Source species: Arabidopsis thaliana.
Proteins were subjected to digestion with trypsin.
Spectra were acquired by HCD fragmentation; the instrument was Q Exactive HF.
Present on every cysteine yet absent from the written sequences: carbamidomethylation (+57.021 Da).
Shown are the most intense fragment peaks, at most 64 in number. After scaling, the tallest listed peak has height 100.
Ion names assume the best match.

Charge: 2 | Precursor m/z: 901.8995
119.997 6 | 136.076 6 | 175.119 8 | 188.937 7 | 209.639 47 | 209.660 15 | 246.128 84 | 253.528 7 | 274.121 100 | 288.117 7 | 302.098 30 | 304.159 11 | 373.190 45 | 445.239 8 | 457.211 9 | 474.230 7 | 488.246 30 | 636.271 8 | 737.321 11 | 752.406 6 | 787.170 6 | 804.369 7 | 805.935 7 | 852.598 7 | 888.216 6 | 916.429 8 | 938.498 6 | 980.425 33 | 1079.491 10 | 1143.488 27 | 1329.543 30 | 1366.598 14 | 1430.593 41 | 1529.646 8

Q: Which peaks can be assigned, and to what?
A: y1 +R 175.12, y2 +E 304.16, y5 +ANM(ox) 636.27, y6 +T 737.32, y8 +GW 980.43, y9 +Y 1143.49, y11 +GE 1329.54, y12 +T 1430.59, y13 +V 1529.65, b2 +CL 274.12, b3 +V 373.19, b4 +T 474.23, y9-CH4SO 1079.49, y12-CH4SO 1366.60, a2 246.13, TGE internal 288.12, immonium Y 136.08

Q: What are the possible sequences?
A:
- CLVTGEYGWTANM(ox)ER (0.99)